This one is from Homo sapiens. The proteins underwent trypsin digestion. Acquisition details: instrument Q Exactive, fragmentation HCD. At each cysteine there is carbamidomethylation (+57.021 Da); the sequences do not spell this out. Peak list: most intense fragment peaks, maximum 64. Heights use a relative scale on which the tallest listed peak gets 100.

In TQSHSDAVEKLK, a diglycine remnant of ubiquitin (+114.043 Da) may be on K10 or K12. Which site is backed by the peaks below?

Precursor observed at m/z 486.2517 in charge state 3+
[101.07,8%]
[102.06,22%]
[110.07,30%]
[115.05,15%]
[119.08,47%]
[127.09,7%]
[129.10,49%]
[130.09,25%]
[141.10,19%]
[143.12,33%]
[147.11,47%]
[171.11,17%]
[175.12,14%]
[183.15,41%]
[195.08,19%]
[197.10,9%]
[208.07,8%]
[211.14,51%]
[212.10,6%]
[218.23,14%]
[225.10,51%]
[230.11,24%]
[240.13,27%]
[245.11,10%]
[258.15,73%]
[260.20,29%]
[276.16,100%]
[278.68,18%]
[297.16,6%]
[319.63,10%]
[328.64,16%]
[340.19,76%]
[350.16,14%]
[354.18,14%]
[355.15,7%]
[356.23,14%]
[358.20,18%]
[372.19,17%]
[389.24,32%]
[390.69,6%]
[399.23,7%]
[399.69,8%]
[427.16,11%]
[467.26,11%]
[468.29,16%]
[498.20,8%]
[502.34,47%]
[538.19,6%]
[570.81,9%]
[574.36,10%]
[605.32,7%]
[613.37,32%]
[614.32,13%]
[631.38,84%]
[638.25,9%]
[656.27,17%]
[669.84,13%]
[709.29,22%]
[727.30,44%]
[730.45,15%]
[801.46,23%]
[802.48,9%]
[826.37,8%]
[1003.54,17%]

Site = K10; peptide = TQSHSDAVEK[GG]LK. y1 at 147.11 and y2 at 260.20 will fit K10 but will not fit K12.

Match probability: 0.99
Labelled peaks:
ion	m/z
immonium Q	101.07
immonium E	102.06
immonium H	110.07
y1-H2O	129.10
y1-NH3	130.09
y1	147.11
b2-H2O	212.10
b2	230.11
y2	260.20
b6-H2O^2	319.63
b6^2	328.64
b7-H2O^2	355.15
SHSD internal	427.16
y3	502.34
y9^2	570.81
y10-H2O^2	605.32
y4-H2O	613.37
y10^2	614.32
y4	631.38
b6-H2O	638.25
b6	656.27
y11-NH3^2	669.84
b7-H2O	709.29
b7	727.30
y5	730.45
b8	826.37
y8	1003.54